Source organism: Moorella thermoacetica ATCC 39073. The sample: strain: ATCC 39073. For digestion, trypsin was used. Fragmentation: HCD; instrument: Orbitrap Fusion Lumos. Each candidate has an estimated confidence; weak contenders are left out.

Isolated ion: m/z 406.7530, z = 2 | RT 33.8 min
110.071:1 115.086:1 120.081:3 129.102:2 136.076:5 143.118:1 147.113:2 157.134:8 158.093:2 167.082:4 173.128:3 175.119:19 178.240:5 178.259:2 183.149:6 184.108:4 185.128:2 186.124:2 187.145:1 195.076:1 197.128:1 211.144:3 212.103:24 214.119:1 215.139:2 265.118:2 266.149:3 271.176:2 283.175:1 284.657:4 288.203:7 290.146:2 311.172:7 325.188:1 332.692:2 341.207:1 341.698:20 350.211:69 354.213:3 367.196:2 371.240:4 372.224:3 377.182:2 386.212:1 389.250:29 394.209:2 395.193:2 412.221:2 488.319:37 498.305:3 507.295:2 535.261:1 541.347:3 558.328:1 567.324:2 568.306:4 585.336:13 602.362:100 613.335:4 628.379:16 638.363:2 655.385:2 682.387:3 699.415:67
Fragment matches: y1 at 175.119 | y2 at 288.203 | y3 at 389.250 | y4 at 488.319 | y5 at 602.362 | y6 at 699.415 | y6²⁺ at 350.211 | b2 at 211.144 | b3 at 325.188 | y1-NH3 at 158.093 | y2-NH3 at 271.176 | y3-H2O at 371.240 | y3-NH3 at 372.224 | y5-NH3 at 585.336 | y6-NH3 at 682.387 | y6-H2O²⁺ at 341.207 | y6-NH3²⁺ at 341.698 | b5-H2O at 507.295 | a2 at 183.149 | internal-PN-CO at 184.108 | internal-NV-CO at 186.124 | internal-TI-CO at 187.145 | internal-TI-H2O at 197.128 | internal-PN at 212.103 | internal-NV at 214.119 | internal-TI at 215.139 | internal-PNV at 311.172 | internal-PNVT at 412.221
Candidate peptides:
* IPNVTIR (confident, 99%)
Formula: C36H65N11O10
Theoretical neutral mass: 811.4916 Da
Share of listed intensity explained: 81%
Bonds covered: 6 of 6
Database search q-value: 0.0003
Observed mass: 811.491 Da
Order not shown by the fragments: none